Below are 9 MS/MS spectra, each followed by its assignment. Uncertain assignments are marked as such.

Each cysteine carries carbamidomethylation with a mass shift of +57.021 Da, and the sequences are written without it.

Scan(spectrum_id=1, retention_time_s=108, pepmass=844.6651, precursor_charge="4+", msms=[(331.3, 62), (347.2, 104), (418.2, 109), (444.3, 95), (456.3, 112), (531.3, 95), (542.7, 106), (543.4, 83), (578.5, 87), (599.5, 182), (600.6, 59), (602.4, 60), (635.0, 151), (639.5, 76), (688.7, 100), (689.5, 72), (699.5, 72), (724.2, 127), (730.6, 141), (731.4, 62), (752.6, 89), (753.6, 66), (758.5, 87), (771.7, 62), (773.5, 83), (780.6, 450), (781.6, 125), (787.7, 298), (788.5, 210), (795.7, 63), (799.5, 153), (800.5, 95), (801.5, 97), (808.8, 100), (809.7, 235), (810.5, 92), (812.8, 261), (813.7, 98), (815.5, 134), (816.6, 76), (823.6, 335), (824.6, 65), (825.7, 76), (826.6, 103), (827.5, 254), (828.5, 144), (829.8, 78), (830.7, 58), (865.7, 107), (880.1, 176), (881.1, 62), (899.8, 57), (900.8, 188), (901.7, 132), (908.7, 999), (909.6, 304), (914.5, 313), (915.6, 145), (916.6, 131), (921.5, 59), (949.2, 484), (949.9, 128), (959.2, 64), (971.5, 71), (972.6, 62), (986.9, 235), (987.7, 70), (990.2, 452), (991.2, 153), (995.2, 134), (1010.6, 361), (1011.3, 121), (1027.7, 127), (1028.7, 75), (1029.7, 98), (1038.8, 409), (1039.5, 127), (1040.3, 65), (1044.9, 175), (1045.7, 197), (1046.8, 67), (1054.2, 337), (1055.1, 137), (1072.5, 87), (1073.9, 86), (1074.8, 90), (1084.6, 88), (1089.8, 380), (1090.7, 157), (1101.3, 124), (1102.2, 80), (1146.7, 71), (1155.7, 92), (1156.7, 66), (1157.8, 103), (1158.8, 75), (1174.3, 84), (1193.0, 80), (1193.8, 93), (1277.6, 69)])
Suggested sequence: AEDREAVEALLAQYGLADCVHYLGQALAGDR selected as M+1 (0.80); AEDREAVEALLAQYGLADCVHYLGQ(deam)ALAGDR (0.05); another sequence or form (0.15)
Annotated peaks, assuming the first:
mz,ion
908.7,y17²⁺
949.2,b26³⁺
990.2,y18²⁺
780.6,b14²⁺
1038.8,b19²⁺
1089.8,y20²⁺
1010.6,b28³⁺
1054.2,y19²⁺
823.6,y15²⁺
787.7,y8
900.8,y9
880.1,y16²⁺
730.6,y7
901.7,y9 13C
865.7,b16²⁺
347.2,y3
731.4,y7 13C
771.7,b7
602.4,y6

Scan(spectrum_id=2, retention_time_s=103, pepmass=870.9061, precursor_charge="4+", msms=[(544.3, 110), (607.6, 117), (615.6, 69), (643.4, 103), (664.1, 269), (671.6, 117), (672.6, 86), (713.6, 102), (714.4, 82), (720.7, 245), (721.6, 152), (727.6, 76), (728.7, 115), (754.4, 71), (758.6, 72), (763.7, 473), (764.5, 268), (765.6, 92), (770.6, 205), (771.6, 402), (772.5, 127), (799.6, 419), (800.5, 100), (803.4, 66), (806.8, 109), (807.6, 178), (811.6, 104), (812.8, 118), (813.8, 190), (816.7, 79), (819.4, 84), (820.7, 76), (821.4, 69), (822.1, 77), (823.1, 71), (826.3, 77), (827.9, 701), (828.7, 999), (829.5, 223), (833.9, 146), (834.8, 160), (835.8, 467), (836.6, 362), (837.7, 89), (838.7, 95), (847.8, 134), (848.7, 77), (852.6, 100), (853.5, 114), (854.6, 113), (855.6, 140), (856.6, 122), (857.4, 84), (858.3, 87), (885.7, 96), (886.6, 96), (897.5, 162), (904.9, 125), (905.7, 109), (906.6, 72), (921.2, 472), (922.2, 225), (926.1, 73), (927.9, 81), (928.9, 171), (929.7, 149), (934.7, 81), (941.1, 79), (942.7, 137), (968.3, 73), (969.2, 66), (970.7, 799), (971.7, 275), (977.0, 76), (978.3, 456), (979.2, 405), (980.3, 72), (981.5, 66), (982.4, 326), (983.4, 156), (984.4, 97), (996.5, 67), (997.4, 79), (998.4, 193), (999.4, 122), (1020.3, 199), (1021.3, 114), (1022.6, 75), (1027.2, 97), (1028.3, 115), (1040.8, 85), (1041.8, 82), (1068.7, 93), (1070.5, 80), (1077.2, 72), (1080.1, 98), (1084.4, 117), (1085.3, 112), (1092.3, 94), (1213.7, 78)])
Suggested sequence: unidentified

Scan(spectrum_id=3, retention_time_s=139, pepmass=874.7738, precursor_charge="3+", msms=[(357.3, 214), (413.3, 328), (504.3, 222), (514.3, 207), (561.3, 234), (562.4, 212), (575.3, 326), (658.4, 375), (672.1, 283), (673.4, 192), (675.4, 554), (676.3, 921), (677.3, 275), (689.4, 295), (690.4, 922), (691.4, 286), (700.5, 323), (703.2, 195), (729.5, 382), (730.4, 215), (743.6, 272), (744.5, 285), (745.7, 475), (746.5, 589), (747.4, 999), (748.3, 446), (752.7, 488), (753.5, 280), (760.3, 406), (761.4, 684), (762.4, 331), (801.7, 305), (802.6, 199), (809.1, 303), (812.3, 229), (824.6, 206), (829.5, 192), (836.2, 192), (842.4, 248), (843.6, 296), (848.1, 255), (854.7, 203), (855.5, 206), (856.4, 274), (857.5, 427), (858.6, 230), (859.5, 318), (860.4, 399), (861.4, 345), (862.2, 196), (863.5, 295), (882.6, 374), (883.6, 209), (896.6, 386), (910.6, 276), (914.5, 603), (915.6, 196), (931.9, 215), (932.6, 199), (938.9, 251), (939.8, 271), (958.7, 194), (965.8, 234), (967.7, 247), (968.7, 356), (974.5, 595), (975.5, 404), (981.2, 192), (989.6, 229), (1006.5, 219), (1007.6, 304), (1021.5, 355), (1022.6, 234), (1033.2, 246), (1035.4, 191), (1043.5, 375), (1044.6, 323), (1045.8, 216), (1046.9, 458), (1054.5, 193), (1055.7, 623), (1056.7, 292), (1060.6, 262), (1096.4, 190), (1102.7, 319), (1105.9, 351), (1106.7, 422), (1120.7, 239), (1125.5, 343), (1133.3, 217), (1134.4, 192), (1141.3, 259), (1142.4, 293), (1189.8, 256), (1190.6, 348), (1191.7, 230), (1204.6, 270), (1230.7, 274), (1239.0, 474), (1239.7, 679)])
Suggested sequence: LDIATGETIEFAE(me)VLM(ox)IANGEEVK (0.75); LDIATGETIE(me)FAEVLM(ox)IANGEEVK (0.10); another sequence or form (0.15)
Annotated peaks, assuming the first:
mz,ion
914.5,b9
974.5,b18²⁺
746.5,y7
675.4,y6
752.7,b14²⁺
1239.0,b23²⁺
1043.5,b10
882.6,b16²⁺
1105.9,y20²⁺
1190.6,b11
413.3,b4
700.5,b7
859.5,y8
809.1,b15²⁺
1141.3,y21²⁺
842.4,y8-NH3
561.3,y5
1191.7,b11 13C
989.6,y9-NH3
504.3,y4
1006.5,y9
357.3,y3-H2O
514.3,b5
915.6,b9 13C
703.2,b13²⁺

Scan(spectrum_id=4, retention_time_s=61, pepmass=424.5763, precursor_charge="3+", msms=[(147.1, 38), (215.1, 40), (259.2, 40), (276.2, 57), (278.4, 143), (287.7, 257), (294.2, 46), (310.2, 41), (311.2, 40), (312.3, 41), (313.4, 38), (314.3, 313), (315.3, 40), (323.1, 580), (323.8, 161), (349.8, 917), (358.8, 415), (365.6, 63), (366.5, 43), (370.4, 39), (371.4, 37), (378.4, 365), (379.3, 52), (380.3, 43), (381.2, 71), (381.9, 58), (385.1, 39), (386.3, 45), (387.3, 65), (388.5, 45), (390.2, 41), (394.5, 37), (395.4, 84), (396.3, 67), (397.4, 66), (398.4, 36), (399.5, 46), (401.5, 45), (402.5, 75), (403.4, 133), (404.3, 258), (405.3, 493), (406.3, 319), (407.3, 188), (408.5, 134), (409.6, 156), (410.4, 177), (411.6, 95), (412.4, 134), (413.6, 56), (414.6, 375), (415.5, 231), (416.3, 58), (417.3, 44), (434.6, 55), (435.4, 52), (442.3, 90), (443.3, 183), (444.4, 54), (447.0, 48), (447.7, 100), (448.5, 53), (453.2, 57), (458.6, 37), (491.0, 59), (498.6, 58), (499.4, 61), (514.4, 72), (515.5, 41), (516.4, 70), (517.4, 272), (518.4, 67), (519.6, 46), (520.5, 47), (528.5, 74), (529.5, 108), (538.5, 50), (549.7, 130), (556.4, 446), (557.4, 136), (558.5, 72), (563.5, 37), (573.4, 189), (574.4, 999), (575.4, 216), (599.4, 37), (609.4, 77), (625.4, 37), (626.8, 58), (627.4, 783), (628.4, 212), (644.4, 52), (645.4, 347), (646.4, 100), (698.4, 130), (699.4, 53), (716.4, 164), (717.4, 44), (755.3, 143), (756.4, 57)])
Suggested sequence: LTDILAAGLQQ(deam)K (0.95)
Annotated peaks:
mz,ion
574.4,y5
349.8,b7²⁺
627.4,b6
323.1,y6²⁺
556.4,b5
358.8,y7²⁺
378.4,b8²⁺
645.4,y6
314.3,b6²⁺
517.4,y4
404.3,y3
287.7,y5²⁺
575.4,y5 13C
628.4,b6 13C
443.3,b4
716.4,y7
755.3,b8
557.4,b5 13C
698.4,b7
529.5,y10²⁺
646.4,y6 13C
518.4,y4 13C
276.2,y2
756.4,b8 13C
444.4,b4 13C
717.4,y7 13C
312.3,b3-H2O
215.1,b2
147.1,y1

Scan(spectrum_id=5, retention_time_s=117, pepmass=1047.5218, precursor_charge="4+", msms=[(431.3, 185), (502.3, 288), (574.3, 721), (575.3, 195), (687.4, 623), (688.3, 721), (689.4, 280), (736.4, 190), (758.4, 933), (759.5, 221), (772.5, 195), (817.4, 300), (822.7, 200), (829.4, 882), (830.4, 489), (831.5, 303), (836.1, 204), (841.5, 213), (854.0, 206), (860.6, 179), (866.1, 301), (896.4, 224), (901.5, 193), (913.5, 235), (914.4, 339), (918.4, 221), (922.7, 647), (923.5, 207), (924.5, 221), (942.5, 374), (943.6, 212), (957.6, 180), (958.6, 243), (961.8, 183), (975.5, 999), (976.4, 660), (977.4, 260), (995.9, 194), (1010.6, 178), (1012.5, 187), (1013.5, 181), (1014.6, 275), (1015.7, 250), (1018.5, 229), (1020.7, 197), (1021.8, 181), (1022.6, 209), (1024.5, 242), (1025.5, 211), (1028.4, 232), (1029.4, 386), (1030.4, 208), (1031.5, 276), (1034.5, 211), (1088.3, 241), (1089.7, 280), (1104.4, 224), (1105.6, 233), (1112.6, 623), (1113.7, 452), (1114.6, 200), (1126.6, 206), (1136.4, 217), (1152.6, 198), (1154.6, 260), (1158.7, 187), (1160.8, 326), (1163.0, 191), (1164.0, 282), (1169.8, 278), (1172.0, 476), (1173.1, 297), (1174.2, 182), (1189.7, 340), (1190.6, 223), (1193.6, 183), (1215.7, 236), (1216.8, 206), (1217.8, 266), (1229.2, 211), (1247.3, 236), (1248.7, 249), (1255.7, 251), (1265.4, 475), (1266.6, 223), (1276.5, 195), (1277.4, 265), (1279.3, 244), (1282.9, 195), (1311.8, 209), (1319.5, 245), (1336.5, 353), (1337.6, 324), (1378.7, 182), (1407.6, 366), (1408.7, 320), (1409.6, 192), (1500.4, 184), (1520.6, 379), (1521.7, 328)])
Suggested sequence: YADADLNDVTLHSEVSLPFDLLVNQNLTLGTEWAQQR selected as M+1 (0.60); YADADLNDVTLHSEVSLPFDLLVNQN(deam)LTLGTEWAQQR (0.10); YADADLNDVTLHSEVSLPFDLLVN(deam)QNLTLGTEWAQQR (0.05); YADADLNDVTLHSEVSLPFDLLVNQ(deam)NLTLGTEWAQQR (0.05); another sequence or form (0.20)
Annotated peaks, assuming the first:
mz,ion
975.5,y8
688.3,y5
976.4,y8 13C
922.7,b17²⁺
1172.0,y20²⁺
1189.7,y10
866.1,b16²⁺
817.4,y6
502.3,y4
689.4,y5 13C
1190.6,y10 13C
918.4,y7
1158.7,b21²⁺
431.3,y3

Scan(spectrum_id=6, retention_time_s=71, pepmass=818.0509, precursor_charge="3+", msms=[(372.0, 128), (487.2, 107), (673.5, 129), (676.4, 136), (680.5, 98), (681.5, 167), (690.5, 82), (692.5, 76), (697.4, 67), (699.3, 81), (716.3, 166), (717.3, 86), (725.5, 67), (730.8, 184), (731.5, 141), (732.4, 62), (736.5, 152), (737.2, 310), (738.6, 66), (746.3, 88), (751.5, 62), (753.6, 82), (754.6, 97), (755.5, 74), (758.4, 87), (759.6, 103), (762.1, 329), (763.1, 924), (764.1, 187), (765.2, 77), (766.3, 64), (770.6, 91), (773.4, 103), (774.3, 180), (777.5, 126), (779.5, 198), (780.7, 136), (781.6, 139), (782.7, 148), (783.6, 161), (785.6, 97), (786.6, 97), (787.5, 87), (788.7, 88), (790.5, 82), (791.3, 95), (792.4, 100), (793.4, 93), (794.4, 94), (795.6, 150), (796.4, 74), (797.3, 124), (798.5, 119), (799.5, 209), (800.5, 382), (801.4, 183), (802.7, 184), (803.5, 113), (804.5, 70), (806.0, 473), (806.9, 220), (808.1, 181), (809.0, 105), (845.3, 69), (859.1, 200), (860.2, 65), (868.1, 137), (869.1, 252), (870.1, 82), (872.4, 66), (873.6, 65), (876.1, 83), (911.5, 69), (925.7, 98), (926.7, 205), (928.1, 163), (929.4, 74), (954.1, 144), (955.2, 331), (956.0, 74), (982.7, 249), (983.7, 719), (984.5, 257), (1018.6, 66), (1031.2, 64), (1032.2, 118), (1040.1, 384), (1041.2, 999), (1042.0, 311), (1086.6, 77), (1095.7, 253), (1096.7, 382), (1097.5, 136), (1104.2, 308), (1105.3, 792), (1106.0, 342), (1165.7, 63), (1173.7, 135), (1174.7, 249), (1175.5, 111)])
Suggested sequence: NEQDGGDLVYFQGHISP(ox)GIYAR (0.55); NEQDGGDLVYFQGH(ox)ISPGIYAR (0.15); another sequence or form (0.30)
Annotated peaks, assuming the first:
mz,ion
1041.2,y19²⁺
763.1,y13²⁺
1105.3,y20²⁺
983.7,y18²⁺
955.2,y17²⁺
737.2,y20³⁺
1104.2,b20²⁺
869.1,y15²⁺
926.7,y16²⁺
779.5,y7
681.5,y12²⁺
716.3,b7
372.0,b3
487.2,b4
717.3,b7 13C
699.3,b7-NH3
1086.6,y10
692.5,y6
911.5,b9-NH3

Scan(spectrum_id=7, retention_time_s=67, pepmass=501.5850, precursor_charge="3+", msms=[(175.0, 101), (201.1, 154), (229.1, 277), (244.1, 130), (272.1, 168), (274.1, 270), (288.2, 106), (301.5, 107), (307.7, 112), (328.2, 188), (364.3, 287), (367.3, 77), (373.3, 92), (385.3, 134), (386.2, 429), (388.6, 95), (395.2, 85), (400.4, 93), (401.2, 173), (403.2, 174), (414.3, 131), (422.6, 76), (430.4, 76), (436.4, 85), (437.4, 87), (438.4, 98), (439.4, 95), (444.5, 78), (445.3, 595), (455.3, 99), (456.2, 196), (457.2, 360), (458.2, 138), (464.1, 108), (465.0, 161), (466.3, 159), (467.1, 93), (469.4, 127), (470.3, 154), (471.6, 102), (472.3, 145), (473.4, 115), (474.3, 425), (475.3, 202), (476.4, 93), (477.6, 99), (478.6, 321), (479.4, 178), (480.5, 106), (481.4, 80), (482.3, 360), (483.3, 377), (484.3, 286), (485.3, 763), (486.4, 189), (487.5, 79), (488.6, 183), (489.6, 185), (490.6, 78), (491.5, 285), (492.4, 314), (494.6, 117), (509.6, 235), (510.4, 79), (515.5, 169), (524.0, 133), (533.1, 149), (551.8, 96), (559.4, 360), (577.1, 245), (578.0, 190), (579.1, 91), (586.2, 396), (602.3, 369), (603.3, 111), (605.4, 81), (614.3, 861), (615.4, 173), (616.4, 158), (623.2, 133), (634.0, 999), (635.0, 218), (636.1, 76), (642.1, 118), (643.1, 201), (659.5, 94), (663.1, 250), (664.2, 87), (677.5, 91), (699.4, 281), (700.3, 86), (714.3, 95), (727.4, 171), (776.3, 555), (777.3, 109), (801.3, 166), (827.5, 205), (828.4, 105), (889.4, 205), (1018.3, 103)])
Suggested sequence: (ac)-DNEVYLIEVNPR (0.75); another sequence or form (0.25)
Annotated peaks:
mz,ion
614.3,y5
485.3,y4
445.3,b7²⁺
776.3,b6
386.2,y3
559.4,b9²⁺
364.3,y6²⁺
889.4,b7
486.4,y4 13C
615.4,y5 13C
401.2,b3
727.4,y6
272.1,y2
244.1,a2
777.3,b6 13C
175.0,y1
551.8,y9²⁺

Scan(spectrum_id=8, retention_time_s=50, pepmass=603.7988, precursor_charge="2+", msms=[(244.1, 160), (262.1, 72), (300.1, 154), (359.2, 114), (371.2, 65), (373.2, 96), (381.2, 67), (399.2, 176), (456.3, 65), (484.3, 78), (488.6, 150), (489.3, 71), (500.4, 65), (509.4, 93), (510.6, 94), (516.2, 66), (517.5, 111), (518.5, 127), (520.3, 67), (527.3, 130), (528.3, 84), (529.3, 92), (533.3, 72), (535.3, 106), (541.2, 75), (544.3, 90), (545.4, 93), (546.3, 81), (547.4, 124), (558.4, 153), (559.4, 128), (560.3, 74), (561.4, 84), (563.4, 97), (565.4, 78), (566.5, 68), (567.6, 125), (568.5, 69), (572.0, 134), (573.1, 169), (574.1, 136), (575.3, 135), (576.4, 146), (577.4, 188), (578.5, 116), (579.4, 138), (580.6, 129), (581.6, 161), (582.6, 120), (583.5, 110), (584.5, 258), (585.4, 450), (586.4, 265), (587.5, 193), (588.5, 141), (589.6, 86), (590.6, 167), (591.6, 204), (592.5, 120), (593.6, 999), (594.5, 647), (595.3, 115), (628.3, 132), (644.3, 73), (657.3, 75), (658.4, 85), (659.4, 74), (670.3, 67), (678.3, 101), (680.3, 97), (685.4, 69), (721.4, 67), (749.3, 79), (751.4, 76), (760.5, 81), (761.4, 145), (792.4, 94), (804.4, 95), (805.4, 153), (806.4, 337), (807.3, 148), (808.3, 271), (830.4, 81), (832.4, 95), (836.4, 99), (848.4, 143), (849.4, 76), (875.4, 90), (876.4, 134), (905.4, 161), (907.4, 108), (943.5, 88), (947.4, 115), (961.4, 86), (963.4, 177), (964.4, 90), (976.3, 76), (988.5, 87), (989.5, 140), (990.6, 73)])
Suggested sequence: no reliable match

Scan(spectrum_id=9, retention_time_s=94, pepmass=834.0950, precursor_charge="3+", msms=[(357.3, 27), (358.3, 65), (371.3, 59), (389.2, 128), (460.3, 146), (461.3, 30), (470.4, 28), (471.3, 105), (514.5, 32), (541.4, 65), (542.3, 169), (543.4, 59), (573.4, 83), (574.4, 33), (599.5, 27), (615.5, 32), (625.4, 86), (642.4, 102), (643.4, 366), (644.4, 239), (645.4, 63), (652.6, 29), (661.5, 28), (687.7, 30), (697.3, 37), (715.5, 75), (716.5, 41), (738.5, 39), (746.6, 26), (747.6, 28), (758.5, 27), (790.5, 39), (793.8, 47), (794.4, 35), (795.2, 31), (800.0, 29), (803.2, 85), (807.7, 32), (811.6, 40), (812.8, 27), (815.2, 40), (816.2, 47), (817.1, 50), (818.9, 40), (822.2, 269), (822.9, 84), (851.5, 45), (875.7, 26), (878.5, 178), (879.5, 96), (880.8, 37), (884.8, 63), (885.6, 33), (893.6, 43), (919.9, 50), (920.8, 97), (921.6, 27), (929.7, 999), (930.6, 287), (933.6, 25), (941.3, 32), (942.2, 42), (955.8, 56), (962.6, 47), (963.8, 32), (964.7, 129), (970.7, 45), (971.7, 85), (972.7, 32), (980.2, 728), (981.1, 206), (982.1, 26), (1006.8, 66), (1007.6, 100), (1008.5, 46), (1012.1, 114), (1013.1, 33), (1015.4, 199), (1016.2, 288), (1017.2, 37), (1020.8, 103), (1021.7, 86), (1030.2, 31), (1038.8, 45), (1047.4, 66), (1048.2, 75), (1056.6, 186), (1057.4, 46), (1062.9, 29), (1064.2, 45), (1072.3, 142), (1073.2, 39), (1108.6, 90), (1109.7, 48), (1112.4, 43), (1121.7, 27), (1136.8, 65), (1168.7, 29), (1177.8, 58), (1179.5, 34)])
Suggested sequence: DIQ(deam)LATPPQVGEAATEYAALAELK (0.90)
Annotated peaks:
mz,ion
929.7,y18²⁺
980.2,y19²⁺
643.4,b6
644.4,y6
1015.4,y20²⁺
1056.6,b21²⁺
878.5,y8
542.3,b5
460.3,y4
1072.3,y21²⁺
964.7,b19²⁺
389.2,y3
1012.1,b20-H2O²⁺
471.3,b4
1007.6,y9
879.5,y8 13C
1108.6,y10
573.4,y5
715.5,y7
645.4,y6 13C
543.4,b5 13C
371.3,y3-H2O
1109.7,y10 13C
1008.5,y9 13C
716.5,y7 13C
574.4,y5 13C
461.3,y4 13C
1121.7,b11

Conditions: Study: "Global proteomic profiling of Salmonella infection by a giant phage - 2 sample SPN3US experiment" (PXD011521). The study profiles the proteome of Salmonella enterica serovar Typhimurium cells infected with the giant phage SPN3US. It compares them with an uninfected culture at 20 minutes post infection. Each sample's gel lane was cut into six slices that were analysed separately. Cells pelleted and boiled in SDS buffer; SDS-PAGE with six gel slices per lane; TCEP reduction, iodoacetamide alkylation, trypsin digestion; label-free HPLC-ESI-MS/MS on an LTQ Orbitrap Velos Pro. The protein sample was treated with trypsin for digestion. For these measurements the instrument was LTQ Orbitrap Velos. MS2 resolution: low (0.5 m/z tolerance).